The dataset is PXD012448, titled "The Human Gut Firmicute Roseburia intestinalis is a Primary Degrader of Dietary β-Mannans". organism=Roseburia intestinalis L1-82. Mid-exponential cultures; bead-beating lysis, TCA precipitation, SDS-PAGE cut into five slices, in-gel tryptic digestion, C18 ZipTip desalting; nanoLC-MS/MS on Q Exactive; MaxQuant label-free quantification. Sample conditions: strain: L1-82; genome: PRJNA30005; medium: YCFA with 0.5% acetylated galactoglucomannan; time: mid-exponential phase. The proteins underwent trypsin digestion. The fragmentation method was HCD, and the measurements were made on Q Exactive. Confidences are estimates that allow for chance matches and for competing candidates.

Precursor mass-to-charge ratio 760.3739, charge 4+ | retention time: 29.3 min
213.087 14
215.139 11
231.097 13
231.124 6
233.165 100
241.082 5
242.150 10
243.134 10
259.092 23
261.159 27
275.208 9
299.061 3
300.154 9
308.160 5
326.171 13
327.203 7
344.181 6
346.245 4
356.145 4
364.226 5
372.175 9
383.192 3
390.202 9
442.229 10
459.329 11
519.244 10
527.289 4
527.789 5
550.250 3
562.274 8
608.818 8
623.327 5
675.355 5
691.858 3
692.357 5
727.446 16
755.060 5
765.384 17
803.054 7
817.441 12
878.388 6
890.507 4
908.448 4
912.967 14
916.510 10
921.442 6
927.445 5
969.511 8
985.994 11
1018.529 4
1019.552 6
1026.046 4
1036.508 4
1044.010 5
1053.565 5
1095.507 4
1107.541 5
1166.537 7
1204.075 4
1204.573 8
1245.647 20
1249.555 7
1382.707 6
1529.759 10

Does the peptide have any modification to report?
No, none to report.

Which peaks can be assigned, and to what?
275.208 y2; 346.245 y3; 459.329 y4; 817.441 y7; 916.510 y8; 1053.565 y9; 527.289 y9 2+; 608.818 y10 2+; 1529.759 y13; 765.384 y13 2+; 985.994 y17 2+; 1204.075 y21 2+; 803.054 y21 3+; 261.159 b2; 390.202 b3; 519.244 b4; 233.165 a2; 213.087 int DP; 215.139 int IE-CO; 241.082 int EE-H2O; 243.134 int IE; 259.092 int EE; 300.154 int EIG; 327.203 int PTK; 372.175 int IEE; 442.229 int DPTK; 527.789 y9 2+ isotope; 1204.573 y21 2+ isotope

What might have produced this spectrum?
FIEEIGTYDPTKDPSEYHVNEDLAKK, 0.99
Likely also present: ETLLDAQKHPEEYPQLTIR, 3+, precursor 761.07. Ions: 231.097 b2; 344.181 b3; 727.446 y6; 890.507 y7; 1019.552 y8; 1245.647 y10; 1382.707 y11